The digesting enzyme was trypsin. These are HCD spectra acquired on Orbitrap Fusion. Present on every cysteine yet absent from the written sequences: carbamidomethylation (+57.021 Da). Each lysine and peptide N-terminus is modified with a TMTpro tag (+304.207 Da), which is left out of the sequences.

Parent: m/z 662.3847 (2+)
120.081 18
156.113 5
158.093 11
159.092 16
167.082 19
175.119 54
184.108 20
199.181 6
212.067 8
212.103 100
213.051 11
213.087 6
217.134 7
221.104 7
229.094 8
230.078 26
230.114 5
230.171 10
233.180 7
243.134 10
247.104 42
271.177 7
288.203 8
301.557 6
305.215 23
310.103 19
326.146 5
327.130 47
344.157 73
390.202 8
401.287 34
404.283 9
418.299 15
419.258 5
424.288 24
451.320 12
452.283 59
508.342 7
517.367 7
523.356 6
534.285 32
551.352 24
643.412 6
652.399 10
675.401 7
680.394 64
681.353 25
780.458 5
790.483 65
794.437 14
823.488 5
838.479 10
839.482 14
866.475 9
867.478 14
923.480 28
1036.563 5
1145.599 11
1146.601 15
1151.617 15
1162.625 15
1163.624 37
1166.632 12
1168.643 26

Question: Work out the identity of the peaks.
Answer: 120.081 immonium F; 158.093 y1-NH3; 175.119 y1; 271.177 y2-NH3; 288.203 y2; 305.215 cleaved tag; 390.202 internal FLE; 401.287 y3; 419.258 b1; 534.285 b2; 643.412 y5; 681.353 b3; 790.483 y6; 794.437 b4; 923.480 b5; 1036.563 b6

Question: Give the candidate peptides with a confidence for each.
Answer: NDFLELLR
Confidence: 0.99

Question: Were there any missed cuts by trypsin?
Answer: Missed sites: 0.

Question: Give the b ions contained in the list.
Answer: b1, b2, b3, b4, b5 and b6.